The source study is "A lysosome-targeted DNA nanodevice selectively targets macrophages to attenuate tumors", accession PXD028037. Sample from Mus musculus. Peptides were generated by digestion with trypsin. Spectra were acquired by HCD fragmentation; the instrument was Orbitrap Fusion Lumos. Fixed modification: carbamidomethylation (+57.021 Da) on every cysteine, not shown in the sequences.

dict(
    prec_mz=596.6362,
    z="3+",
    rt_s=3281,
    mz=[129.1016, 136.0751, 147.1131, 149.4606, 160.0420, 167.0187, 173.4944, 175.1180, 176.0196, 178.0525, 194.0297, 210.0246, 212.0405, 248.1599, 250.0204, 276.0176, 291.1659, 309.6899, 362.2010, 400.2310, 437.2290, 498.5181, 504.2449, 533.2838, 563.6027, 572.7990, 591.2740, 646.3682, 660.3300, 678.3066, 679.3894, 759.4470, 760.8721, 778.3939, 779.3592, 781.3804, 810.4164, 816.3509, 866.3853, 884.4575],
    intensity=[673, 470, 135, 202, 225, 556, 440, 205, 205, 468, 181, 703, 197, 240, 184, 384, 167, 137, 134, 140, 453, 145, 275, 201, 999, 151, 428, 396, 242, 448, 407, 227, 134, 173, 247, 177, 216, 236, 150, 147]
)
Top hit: IPAHQVLYSTSGGN[Deamidated]ASGK
Est. probability: 95%
Calculated monoisotopic mass: 1786.8850 Da | Precursor mass error: +1.0 ppm | Protein match: Myoferlin (Myof, Q69ZN7) | Organism: Mus musculus | Stretches of unproven order: I1-V6, G12-N14, S16-G17
Marked peaks:
ion	m/z
y1-18	129.1016
immonium Y	136.0751
y1	147.1131
y3	291.1659
y4	362.2010
int. PAHQV	533.2838
y7	591.2740
b6	646.3682
y8	678.3066
b7	759.4470
y9	779.3592
y10	866.3853